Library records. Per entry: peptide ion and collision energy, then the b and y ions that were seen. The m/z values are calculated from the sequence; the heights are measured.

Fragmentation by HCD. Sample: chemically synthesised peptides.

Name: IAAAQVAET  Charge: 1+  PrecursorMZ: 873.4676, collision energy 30
  185.128,333 b2+
  249.108,62 y2+
  256.166,863 b3+
  320.145,37 y3+
  327.203,703 b4+
  419.214,74 y4+
  455.261,999 b5+
  547.272,111 y5+
  554.330,900 b6+
  625.367,284 b7+
  754.409,111 b8+

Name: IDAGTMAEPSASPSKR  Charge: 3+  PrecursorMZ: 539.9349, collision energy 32
  175.119,70 y1+
  229.118,370 b2+
  287.669,10 y5++
  300.155,40 b3+
  415.230,400 y8++
  458.225,10 b5+
  479.751,30 y9++
  487.299,130 y4+
  515.270,60 y10++
  574.331,110 y5+
  580.790,100 y11++
  589.265,10 b6+
  631.314,50 y12++
  645.368,90 y6+
  659.825,90 y13++
  695.343,170 y14++
  732.400,110 y7+
  752.857,150 y15++
  829.453,999 y8+
  958.495,170 y9+
  1029.532,150 y10+
  1160.573,50 y11+

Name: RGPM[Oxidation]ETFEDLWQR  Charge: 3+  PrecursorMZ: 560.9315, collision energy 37
  156.095,50 b3++
  175.119,689 y1+
  214.130,190 b2+
  229.613,110 b4++
  245.132,30 y3++
  294.134,50 b5++
  303.178,400 y2+
  311.183,40 b3+
  344.658,150 b6++
  458.218,480 b4+
  489.257,999 y3+
  587.261,450 b5+
  602.341,939 y4+
  688.308,500 b6+
  717.368,969 y5+
  835.377,170 b7+
  846.410,809 y6+
  964.419,40 b8+
  993.479,490 y7+
  1079.446,270 b9+
  1094.526,40 y8+

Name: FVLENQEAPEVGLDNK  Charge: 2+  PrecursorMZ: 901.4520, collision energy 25
  147.113,10 y1+
  247.144,330 b2+
  261.156,120 y2+
  360.228,130 b3+
  376.183,170 y3+
  489.267,130 y4+
  546.288,370 y5+
  600.299,10 y11++
  603.314,80 b5+
  645.357,160 y6+
  721.842,30 y13++
  731.372,80 b6+
  774.399,30 y7+
  778.384,160 y14++
  860.415,110 b7+
  871.452,999 y8+
  931.452,170 b8+
  942.489,490 y9+
  1071.532,380 y10+
  1157.547,40 b10+
  1199.590,160 y11+
  1256.616,50 b11+
  1313.633,320 y12+
  1426.721,10 b13+
  1442.676,200 y13+
  1555.760,110 y14+

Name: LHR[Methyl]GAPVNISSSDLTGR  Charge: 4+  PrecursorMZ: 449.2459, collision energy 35
  175.119,170 y1+
  223.640,20 y4++
  232.140,180 y2+
  251.150,50 b2+
  275.166,210 b5++
  323.693,480 b6++
  333.188,609 y3+
  373.227,360 b7++
  421.267,20 b3+
  430.248,999 b8++
  446.272,569 y4+
  478.288,40 b4+
  486.791,140 b9++
  530.307,30 b10++
  549.326,420 b5+
  561.299,310 y5+
  648.331,260 y6+
  735.363,390 y7+
  745.447,290 b7+
  822.395,130 y8+
  859.490,390 b8+

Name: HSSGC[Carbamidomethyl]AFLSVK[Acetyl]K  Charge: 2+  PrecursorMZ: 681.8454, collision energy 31
  147.113,410 y1+
  225.098,849 b2+
  317.218,999 y2+
  416.287,200 y3+
  503.319,420 y4+
  529.182,50 b5+
  600.219,90 b6+
  616.403,160 y5+
  747.288,330 b7+
  763.471,150 y6+
  834.508,50 y7+
  860.372,260 b8+
  947.404,230 b9+
  1046.472,290 b10+
  1051.560,90 y9+
  1138.593,569 y10+
  1216.578,170 b11+
  1225.625,609 y11+

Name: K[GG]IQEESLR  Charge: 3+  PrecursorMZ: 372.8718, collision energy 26
  175.119,400 y1+
  288.203,190 y2+
  356.229,310 b2+
  375.235,709 y3+
  484.288,130 b3+
  504.278,509 y4+
  613.330,110 b4+
  633.320,999 y5+
  761.379,230 y6+

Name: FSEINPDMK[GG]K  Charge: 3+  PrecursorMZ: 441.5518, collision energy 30
  147.113,160 y1+
  235.108,300 b2+
  364.150,480 b3+
  366.689,809 y5++
  389.251,350 y2+
  423.711,40 y6++
  477.234,160 b4+
  520.291,619 y3+
  591.277,140 b5+
  635.318,480 y4+
  732.371,999 y5+
  846.414,190 y6+
  959.498,50 y7+

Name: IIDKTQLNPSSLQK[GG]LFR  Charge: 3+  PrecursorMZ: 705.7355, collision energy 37
  175.119,360 y1+
  227.175,230 b2+
  322.187,270 y2+
  339.208,40 y4++
  342.202,70 b3+
  435.271,240 y3+
  463.769,20 b8++
  470.297,60 b4+
  503.296,40 y7++
  571.345,100 b5+
  595.338,170 y9++
  677.409,480 y4+
  699.404,230 b6+
  805.468,599 y5+
  812.488,170 b7+
  918.552,320 y6+
  926.531,170 b8+
  945.016,40 y15++
  1005.584,829 y7+
  1092.616,500 y8+
  1189.669,999 y9+
  1303.712,180 y10+
  1416.796,70 y11+

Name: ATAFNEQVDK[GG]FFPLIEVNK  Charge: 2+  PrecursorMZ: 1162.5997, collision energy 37
  147.113,220 y1+
  173.092,120 b2+
  244.129,380 b3+
  261.156,909 y2+
  360.224,450 y3+
  489.267,539 y4+
  505.241,200 b5+
  602.351,320 y5+
  634.283,230 b6+
  715.435,100 y6+
  812.488,999 y7+
  861.410,170 b8+
  959.556,280 y8+
  1106.625,170 y9+
  1463.789,130 y11+

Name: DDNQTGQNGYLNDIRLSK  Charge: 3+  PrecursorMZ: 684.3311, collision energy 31
  147.113,110 y1+
  231.061,380 b2+
  234.145,120 y2+
  308.711,90 y5++
  345.104,280 b3+
  347.229,80 y3+
  423.246,110 y7++
  473.163,150 b4+
  479.788,190 y8++
  503.330,170 y4+
  561.319,100 y9++
  574.210,110 b5+
  589.830,200 y10++
  616.414,509 y5+
  646.852,360 y11++
  710.881,140 y12++
  731.441,190 y6+
  739.392,999 y13++
  789.915,999 y14++
  845.484,699 y7+
  853.945,130 y15++
  910.966,80 y16++
  958.568,509 y8+
  1121.631,140 y9+
  1178.653,220 y10+
  1292.696,160 y11+

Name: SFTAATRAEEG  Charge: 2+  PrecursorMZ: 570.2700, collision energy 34
  205.082,30 y2+
  235.108,500 b2+
  336.155,160 b3+
  407.193,30 b4+
  561.263,150 y5+
  662.310,330 y6+
  733.348,789 y7+
  735.378,50 b7+
  804.385,719 y8+
  905.432,999 y9+
  935.458,70 b9+

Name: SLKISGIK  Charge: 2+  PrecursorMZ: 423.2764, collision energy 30
  147.113,999 y1+
  201.123,230 b2+
  260.197,230 y2+
  317.218,320 y3+
  329.218,80 b3+
  404.250,879 y4+
  442.302,60 b4+
  517.334,609 y5+
  586.356,300 b6+
  699.440,519 b7+

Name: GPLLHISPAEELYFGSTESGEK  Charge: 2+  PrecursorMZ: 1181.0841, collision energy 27
  147.113,40 y1+
  155.081,30 b2+
  268.166,120 b3+
  276.155,40 y2+
  333.177,60 y3+
  381.250,50 b4+
  420.209,140 y4+
  518.309,529 b5+
  549.251,40 y5+
  631.393,999 b6+
  650.299,70 y6+
  718.425,529 b7+
  737.331,50 y7+
  794.353,250 y8+
  886.515,30 b9+
  941.421,190 y9+
  990.963,460 y18++
  1015.557,70 b10+
  1047.505,200 y19++
  1104.484,150 y10+
  1108.031,40 b21++
  1144.600,90 b11+
  1152.573,50 y21++
  1217.568,100 y11+
  1257.684,100 b12+
  1346.611,50 y12+
  1420.747,130 b13+
  1475.654,40 y13+
  1567.816,90 b14+
  1643.744,450 y15+
  1711.869,30 b16+
  1730.776,619 y16+
  1812.917,30 b17+
  1843.860,200 y17+
  1980.919,70 y18+